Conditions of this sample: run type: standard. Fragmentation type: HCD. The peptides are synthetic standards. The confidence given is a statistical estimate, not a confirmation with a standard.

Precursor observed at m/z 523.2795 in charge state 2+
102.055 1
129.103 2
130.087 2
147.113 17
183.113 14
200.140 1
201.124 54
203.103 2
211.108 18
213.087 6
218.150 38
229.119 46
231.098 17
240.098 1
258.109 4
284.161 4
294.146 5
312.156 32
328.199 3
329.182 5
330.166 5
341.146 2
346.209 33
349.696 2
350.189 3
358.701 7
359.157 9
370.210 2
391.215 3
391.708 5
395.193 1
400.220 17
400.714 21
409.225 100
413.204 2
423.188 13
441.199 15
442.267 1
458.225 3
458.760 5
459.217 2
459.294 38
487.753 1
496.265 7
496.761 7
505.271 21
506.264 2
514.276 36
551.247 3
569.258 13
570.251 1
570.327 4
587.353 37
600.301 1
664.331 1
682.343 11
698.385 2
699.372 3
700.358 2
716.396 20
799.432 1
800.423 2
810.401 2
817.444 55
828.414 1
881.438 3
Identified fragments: a1 102.06; y1-H2O 129.10; y1-NH3 130.09; y1 147.11; y2-H2O 200.14; a2 201.12; internal-TE-CO 203.10; b2-H2O 211.11; internal-TE-H2O 213.09; y2 218.15; b2 229.12; internal-TE 231.10; internal-EQ-H2O 240.10; internal-EQ 258.11; b3-H2O 312.16; y3-H2O 328.20; y3-NH3 329.18; b3 330.17; internal-TEQ-H2O 341.15; y3 346.21; y6-H2O^2 349.70; y6-NH3^2 350.19; y6^2 358.70; internal-TEQ 359.16; internal-QLQ 370.21; y7-H2O^2 400.22; y7-NH3^2 400.71; y7^2 409.23; b4-H2O 441.20; y4-NH3 442.27; internal-VTEQ 458.23; y8^2 458.76; y4 459.29; p-H2O^2 514.28; b5-H2O 569.26; y5-NH3 570.33; y5 587.35; b6-H2O 682.34; y6-H2O 698.39; y6-NH3 699.37; b6 700.36; y6 716.40; y7-H2O 799.43; y7-NH3 800.42; b7-H2O 810.40; y7 817.44; b7 828.41; b8-H2O 881.44
Call: EVTEQLQAK
Estimated confidence: 0.99
Alternatives: none found
Modifications: none
Formula: C44H76N12O17
Monoisotopic mass: 1044.5451 Da
Intensity explained: 88%
Observed mass: 1044.544 Da
Stretches of unproven order: none